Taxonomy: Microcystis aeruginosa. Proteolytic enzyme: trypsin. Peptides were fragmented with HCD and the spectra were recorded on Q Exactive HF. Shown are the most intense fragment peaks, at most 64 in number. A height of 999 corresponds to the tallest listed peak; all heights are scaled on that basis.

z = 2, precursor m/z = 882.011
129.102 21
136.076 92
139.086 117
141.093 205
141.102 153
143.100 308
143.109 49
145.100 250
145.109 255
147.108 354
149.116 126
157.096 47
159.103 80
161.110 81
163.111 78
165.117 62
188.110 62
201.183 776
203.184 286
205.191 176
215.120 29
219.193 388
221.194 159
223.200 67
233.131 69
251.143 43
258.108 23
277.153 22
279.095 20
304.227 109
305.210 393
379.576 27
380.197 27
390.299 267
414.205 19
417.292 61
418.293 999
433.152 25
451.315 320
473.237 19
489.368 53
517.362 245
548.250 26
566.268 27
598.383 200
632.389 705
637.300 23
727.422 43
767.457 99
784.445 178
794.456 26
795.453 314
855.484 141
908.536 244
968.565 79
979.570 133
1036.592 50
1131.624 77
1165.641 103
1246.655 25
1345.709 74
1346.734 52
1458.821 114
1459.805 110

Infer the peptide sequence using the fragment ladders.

Converting the precursor at m/z 882.011 (2+) to neutral mass gives 1762.007 Da.

Beginning at water plus a proton (19.018), read the y ions from the C-terminus:
y1 451.315: +432.297 = K(+304.21)
y2 598.383: +147.068 = F
y3 727.422: +129.039 = E
y4 784.445: +57.023 = G
y5 855.484: +71.039 = A
y6 968.565: +113.081 = L/I
y7 1131.624: +163.059 = Y
y8 1246.655: +115.031 = D
y9 1345.709: +99.054 = V
Last y ion to whole peptide (MH+): 417.31 = L/I with the terminal +304.21

Start at 1.007 (a proton) and follow the b series from the N-terminus:
b1 418.293: +417.286 = L/I with the terminal +304.21
b2 517.362: +99.069 = V
b3 632.389: +115.027 = D
b4 795.453: +163.064 = Y
b5 908.536: +113.083 = L/I
b6 979.570: +71.034 = A
b7 1036.592: +57.022 = G
b8 1165.641: +129.049 = E
From the end of the b ladder to the whole peptide (MH+, less water): 579.36 = a gap (could be F + K(+304.21), in either order)

For the matched peptide, [iTRAQ8plex]-IVDYLAGEFK[iTRAQ8plex], the calculated mass is 1762.013 Da. The steps do not tell L from I, so the letters chosen there are not shown by the ladders.

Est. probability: 0.99
Labelled peaks: [(451.315, "y1"), (598.383, "y2"), (727.422, "y3"), (784.445, "y4"), (855.484, "y5"), (968.565, "y6"), (1131.624, "y7"), (1246.655, "y8"), (1345.709, "y9"), (418.293, "b1"), (517.362, "b2"), (632.389, "b3"), (795.453, "b4"), (908.536, "b5"), (979.570, "b6"), (1036.592, "b7"), (1165.641, "b8"), (390.299, "a1"), (489.368, "a2"), (767.457, "a4"), (258.108, "AGE internal"), (277.153, "YL internal"), (279.095, "DY internal"), (136.076, "imm(Y)"), (305.210, "intact tag")]